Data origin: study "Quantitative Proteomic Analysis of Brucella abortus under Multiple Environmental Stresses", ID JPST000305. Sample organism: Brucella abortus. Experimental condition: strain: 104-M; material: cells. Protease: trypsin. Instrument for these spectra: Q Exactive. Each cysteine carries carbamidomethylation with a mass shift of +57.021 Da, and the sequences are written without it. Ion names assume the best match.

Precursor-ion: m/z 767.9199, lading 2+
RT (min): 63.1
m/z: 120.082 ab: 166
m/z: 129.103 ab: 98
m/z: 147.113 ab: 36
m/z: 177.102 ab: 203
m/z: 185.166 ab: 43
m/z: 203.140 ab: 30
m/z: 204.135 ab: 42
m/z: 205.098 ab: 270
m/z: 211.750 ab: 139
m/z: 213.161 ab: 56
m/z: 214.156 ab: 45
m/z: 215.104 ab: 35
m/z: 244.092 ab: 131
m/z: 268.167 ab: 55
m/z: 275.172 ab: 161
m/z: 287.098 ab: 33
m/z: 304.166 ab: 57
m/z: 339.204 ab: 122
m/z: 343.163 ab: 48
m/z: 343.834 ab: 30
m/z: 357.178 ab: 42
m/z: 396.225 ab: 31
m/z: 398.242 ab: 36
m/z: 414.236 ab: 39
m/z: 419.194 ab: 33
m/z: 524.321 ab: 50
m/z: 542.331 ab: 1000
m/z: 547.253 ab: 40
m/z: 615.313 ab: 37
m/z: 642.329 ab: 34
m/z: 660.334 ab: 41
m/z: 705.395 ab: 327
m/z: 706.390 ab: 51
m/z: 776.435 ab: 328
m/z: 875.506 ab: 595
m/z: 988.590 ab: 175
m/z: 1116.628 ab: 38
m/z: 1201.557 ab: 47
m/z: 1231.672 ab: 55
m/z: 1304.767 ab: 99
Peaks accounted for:
  147.113 y(1) +K
  204.135 y(2) +G
  275.172 y(3) +A
  542.331 y(6) +PGL
  705.395 y(7) +Y
  776.435 y(8) +A
  875.506 y(9) +V
  988.590 y(10) +I
  1231.672 y(12) +DQ
  205.098 b(2) +GF
  304.166 b(3) +V
  419.194 b(4) +D
  547.253 b(5) +Q
  660.334 b(6) +I
  129.103 y(1)-H2O
  642.329 b(6)-H2O
  177.102 a(2)
  185.166 internal-IV-CO
  213.161 internal-IV
  215.104 internal-VD
  244.092 internal-DQ
  268.167 internal-PGL
  339.204 internal-PGLA
  343.163 internal-VDQ
  357.178 internal-DQI
  396.225 internal-PGLAG
  120.082 Imm-F
Best candidate: GFVDQIVAYPGLAGK (prob. 99%)
Mods: none | Elemental formula: C72H111N17O20 | Precursor error: +4.0 ppm | Explained intensity: 86% | Bonds covered: 11 of 14 | Precursor neutral mass: 1533.825 Da | Residues the ladder does not order: G1-F2, P10-L12